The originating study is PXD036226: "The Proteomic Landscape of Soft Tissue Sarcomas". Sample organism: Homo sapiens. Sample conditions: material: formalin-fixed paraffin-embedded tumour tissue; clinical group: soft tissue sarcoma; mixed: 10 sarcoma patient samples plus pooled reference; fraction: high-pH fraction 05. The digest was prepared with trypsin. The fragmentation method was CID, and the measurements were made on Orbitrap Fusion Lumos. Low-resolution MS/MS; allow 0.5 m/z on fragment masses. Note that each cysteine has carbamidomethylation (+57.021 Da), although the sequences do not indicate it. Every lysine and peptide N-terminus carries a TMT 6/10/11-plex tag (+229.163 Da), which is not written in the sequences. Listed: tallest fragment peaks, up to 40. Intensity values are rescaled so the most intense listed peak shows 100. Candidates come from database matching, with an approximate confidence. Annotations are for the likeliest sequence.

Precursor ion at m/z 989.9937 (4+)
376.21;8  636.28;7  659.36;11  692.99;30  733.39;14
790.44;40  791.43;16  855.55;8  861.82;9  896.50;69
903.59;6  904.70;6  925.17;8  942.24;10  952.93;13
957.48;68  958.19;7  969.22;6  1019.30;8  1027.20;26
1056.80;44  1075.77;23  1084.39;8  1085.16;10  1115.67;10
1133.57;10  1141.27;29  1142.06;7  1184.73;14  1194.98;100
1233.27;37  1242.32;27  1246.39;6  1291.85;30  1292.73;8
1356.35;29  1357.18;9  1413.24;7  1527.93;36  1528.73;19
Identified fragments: y(3) +DEL (376.21), y(4) +K (733.39), y(5) +G (790.44), y(6) +L (903.59), y(8) +DD (1133.57), y(15)(2+) (952.93), b(9)(2+) (636.28), b(10)(2+) +L (692.99), b(13)(2+) +PVE (855.55), b(16)(2+) +DDI (1027.20), b(17)(2+) +D (1084.39), b(18)(2+) +L (1141.27), b(19)(2+) +S (1184.73), b(20)(2+) +D (1242.32), b(21)(2+) +V (1291.85), b(22)(2+) +E (1356.35), b(25)(2+) +LDD (1527.93), b(28)(3+) +LGK (1194.98), y(18)-H2O(2+) or y(8)-H2O (1115.67), b(29)(3+) or b(20)-H2O(2+) (1233.27), y(5) isotope (791.43)
Best match: EPWDGRDGELPVEDDIDLSDVELDDLGKDEL (99%)
Matched intensity: 60%
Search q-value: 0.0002
Protein: Protein disulfide-isomerase A6 (PDIA6, Q15084)
Location: 410-440